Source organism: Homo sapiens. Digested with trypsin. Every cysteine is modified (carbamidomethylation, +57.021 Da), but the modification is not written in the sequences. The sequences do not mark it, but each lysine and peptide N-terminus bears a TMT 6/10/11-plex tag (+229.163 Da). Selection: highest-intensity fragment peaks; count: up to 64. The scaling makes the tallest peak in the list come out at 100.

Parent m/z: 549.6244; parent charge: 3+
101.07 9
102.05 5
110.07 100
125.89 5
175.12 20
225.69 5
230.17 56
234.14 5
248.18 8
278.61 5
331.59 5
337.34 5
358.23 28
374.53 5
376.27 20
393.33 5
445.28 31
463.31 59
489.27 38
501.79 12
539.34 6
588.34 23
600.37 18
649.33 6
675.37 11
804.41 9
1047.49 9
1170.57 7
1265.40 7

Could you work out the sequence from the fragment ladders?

The neutral mass is 1645.851 Da for the 3+ precursor at m/z 549.6244.

Starting from water plus a proton (19.018), the y series reads from the C-terminus:
y1 376.27: +357.25 = K(+229.16)
y2 463.31: +87.04 = S
y3 600.37: +137.06 = H
Remaining mass between the last y ion and MH+: 1046.49 = a gap, left open

For the b series, read from the N-terminus and start from a proton (1.007):
b1 358.23: +357.22 = Q with the terminal +229.16
b2 489.27: +131.04 = M
b3 588.34: +99.07 = V
b4 675.37: +87.03 = S
b5 804.41: +129.04 = E
b7 1047.49: +243.08 = possibly D + Q, or E + N
From the last b ion to the whole peptide (MH+, less water): 581.36 = a gap, left open

From these steps alone: QMVSE<243.08>HSK.

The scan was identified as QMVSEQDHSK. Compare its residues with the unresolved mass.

QD weighs 243.086, for the gap of 243.08.
The whole peptide comes to 1645.850 Da, against 1645.851 measured.

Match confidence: almost certain
Fragment ions: 101.07 [imm Q] | 102.05 [imm E] | 110.07 [imm H] | 230.17 [intact tag] | 358.23 [b1] | 376.27 [y1] | 463.31 [y2] | 489.27 [b2] | 588.34 [b3] | 600.37 [y3] | 675.37 [b4] | 804.41 [b5] | 1047.49 [b7]